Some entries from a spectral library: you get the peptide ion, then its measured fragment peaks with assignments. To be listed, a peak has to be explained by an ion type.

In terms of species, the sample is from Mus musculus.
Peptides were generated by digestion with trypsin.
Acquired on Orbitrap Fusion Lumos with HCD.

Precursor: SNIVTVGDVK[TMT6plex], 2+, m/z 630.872
| 173.128 | 6 | (int VT-CO)
| 174.087 | 5 | (a2)
| 183.113 | 8 | (int VT-H2O)
| 185.056 | 7 | (b2-NH3)
| 201.123 | 7 | (int VT)
| 202.082 | 100 | (b2)
| 230.170 | 26 | (intact tag)
| 287.171 | 6 | (a3)
| 315.166 | 37 | (b3)
| 376.276 | 45 | (y1)
| 475.344 | 61 | (y2)
| 497.272 | 8 | (b5-H2O)
| 590.371 | 14 | (y3)
| 647.392 | 79 | (y4)
| 746.460 | 35 | (y5)
| 847.507 | 65 | (y6)
| 946.575 | 23 | (y7)
Reliability: near certain

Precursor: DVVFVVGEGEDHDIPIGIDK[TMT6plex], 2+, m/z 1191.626
| 120.081 | 4 | (Imm-F)
| 187.108 | 18 | (a2)
| 215.103 | 33 | (b2)
| 219.149 | 8 | (int VF-CO)
| 230.170 | 18 | (intact tag)
| 247.144 | 11 | (int VF)
| 253.093 | 7 | (int DH)
| 314.171 | 56 | (b3)
| 346.212 | 5 | (int VVF)
| 368.120 | 6 | (int DHD)
| 376.276 | 44 | (y1)
| 433.245 | 5 | (a4)
| 461.239 | 23 | (b4)
| 491.303 | 14 | (y2)
| 560.307 | 5 | (b5)
| 604.387 | 6 | (y3)
| 661.408 | 27 | (y4)
| 774.491 | 6 | (y5)
| 853.534 | 5 | (y6-H2O)
| 871.544 | 100 | (y6)
| 984.628 | 17 | (y7)
| 1099.656 | 6 | (y8)
| 1100.658 | 9 | (y8 13C)
| 1236.712 | 7 | (y9)
| 1398.614 | 7 | (b13)
Reliability: near certain

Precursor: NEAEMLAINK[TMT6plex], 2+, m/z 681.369
| 201.087 | 19 | (int EA)
| 216.098 | 27 | (a2)
| 226.082 | 16 | (b2-H2O)
| 227.066 | 9 | (b2-NH3)
| 230.170 | 63 | (intact tag)
| 244.093 | 83 | (b2)
| 261.091 | 7 | (int EM)
| 297.119 | 8 | (b3-H2O)
| 298.104 | 16 | (b3-NH3)
| 315.130 | 52 | (b3)
| 332.128 | 13 | (int AEM)
| 376.276 | 50 | (y1)
| 426.163 | 6 | (b4-H2O)
| 427.146 | 8 | (b4-NH3)
| 444.173 | 29 | (b4)
| 473.293 | 11 | (y2-NH3)
| 490.319 | 100 | (y2)
| 603.403 | 70 | (y3)
| 674.440 | 87 | (y4)
| 787.524 | 35 | (y5)
| 918.565 | 16 | (y6)
| 1047.607 | 6 | (y7)
Reliability: near certain

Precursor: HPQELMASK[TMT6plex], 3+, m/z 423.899
| 217.109 | 7 | (b2-H2O)
| 226.119 | 22 | (int PQ)
| 230.170 | 29 | (intact tag)
| 235.119 | 51 | (b2)
| 258.109 | 5 | (int QE)
| 345.167 | 71 | (b3-H2O)
| 355.161 | 35 | (int PQE)
| 363.178 | 11 | (b3)
| 371.193 | 6 | (int QEL)
| 376.276 | 61 | (y1)
| 445.297 | 4 | (y2-H2O)
| 463.308 | 100 | (y2)
| 464.225 | 8 | (a4)
| 468.245 | 13 | (int PQEL)
| 474.210 | 32 | (b4-H2O)
| 492.220 | 47 | (b4)
| 516.335 | 15 | (y3-H2O)
| 534.345 | 76 | (y3)
| 577.309 | 14 | (a5)
| 587.294 | 18 | (b5-H2O)
| 605.304 | 27 | (b5)
| 665.385 | 12 | (y4)
| 718.334 | 6 | (b6-H2O)
| 736.344 | 5 | (b6)
Reliability: near certain

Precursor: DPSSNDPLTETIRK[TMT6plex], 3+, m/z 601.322
| 185.092 | 14 | (a2)
| 195.076 | 2 | (b2-H2O)
| 213.087 | 7 | (b2)
| 230.170 | 4 | (intact tag)
| 282.109 | 6 | (b3-H2O)
| 300.119 | 4 | (b3)
| 369.141 | 2 | (b4-H2O)
| 373.758 | 4 | (y4²⁺)
| 376.276 | 4 | (y1)
| 488.803 | 6 | (y6²⁺)
| 515.350 | 2 | (y2-NH3)
| 545.345 | 6 | (y7²⁺)
| 584.867 | 3 | (y8-H2O²⁺)
| 585.360 | 4 | (y8-NH3²⁺)
| 593.871 | 100 | (y8²⁺)
| 651.385 | 8 | (y9²⁺)
| 699.892 | 2 | (y10-NH3²⁺)
| 708.406 | 9 | (y10²⁺)
| 729.482 | 4 | (y4-NH3)
| 743.410 | 2 | (y11-NH3²⁺)
| 751.922 | 18 | (y11²⁺)
| 786.432 | 2 | (y12-H2O²⁺)
| 786.926 | 3 | (y12-NH3²⁺)
| 795.437 | 18 | (y12²⁺)
| 858.523 | 3 | (y5-NH3)
| 959.571 | 5 | (y6-NH3)
| 976.597 | 4 | (y6)
| 1089.680 | 2 | (y7)
| 1186.733 | 4 | (y8)
Reliability: near certain